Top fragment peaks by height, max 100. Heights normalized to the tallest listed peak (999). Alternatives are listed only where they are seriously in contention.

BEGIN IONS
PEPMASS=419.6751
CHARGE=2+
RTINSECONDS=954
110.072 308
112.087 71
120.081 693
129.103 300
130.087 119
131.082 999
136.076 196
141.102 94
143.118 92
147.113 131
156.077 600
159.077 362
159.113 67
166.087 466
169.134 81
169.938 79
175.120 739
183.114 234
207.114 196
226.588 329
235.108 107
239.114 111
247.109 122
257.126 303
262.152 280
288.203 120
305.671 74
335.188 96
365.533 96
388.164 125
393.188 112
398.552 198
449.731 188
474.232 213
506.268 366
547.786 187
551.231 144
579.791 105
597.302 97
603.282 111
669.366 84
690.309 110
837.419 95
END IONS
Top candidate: SAEYMTH 0.98
Molecular formula: C35H51N9O13S
Error: +3.5 ppm
Backbone bonds with an ion: 5 of 6
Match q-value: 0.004
Organism: Arabidopsis thaliana
Measured neutral mass: 837.336 Da
Specificity: one end was not made by the enzyme
Residues whose order the peaks leave open: S1-A2
Assignments:
- a2, 131.082
- y1, 156.077
- b2, 159.077
- Imm-H, 110.072
- y2, 257.126
- Imm-Y, 136.076
- y4, 551.231
- y3, 388.164
- y2-H2O, 239.114

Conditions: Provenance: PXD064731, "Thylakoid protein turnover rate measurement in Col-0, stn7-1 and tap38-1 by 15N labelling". Derived from Arabidopsis thaliana. The sample: strain: Col-0; genotype: wild type; treatment: 15N metabolic labelling. enzyme=trypsin. Data were collected with HCD fragmentation on Orbitrap Exploris 240.